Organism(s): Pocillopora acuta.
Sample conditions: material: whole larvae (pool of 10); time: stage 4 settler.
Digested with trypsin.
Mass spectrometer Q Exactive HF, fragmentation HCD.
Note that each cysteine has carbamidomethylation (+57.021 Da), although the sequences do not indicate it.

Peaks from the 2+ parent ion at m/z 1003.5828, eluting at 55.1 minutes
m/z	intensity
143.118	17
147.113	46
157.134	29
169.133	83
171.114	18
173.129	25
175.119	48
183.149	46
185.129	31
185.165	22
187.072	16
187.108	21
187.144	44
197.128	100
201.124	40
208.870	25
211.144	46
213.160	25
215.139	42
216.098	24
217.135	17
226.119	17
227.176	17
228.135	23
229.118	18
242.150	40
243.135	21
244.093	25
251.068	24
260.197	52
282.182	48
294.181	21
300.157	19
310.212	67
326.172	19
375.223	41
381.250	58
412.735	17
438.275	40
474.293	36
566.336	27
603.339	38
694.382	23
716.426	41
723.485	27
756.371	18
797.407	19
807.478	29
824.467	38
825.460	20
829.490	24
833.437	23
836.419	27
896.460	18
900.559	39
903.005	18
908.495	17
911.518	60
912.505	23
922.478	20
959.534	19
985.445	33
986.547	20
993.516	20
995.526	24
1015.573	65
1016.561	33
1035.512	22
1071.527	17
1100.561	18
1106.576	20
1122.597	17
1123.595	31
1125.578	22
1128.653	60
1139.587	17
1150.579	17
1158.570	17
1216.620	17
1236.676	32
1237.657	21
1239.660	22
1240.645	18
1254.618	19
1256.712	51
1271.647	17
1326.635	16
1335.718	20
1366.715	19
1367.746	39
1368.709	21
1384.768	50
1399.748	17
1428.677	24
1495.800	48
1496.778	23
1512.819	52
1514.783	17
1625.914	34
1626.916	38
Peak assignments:
m/z 147.113: y1 +K
m/z 260.197: y2 +I
m/z 375.223: y3 +D
m/z 474.293: y4 +V
m/z 603.339: y5 +E
m/z 716.426: y6 +L
m/z 1015.573: y9 +DAL
m/z 1128.653: y10 +I
m/z 1256.712: y11 +Q
m/z 1384.768: y12 +Q
m/z 1512.819: y13 +Q
m/z 1625.914: y14 +L
m/z 911.518: y16++ +PV
m/z 185.129: b2 +AL
m/z 282.182: b3 +P
m/z 381.250: b4 +V
m/z 1367.746: y12-NH3
m/z 1495.800: y13-NH3
m/z 903.005: y16-NH3++
m/z 157.134: a2
m/z 300.157: int. IDA
m/z 310.212: int. LPV
m/z 438.275: int. PVLQ
m/z 1626.916: y14 isotope
Potential peptides:
1. ALPVLQQQIDALLEVDIK	0.99
Chemical formula: C91H156N22O28 | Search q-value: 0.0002 | Observed mass: 2005.151 Da | Order not shown by the fragments: A1-L2, D10-L12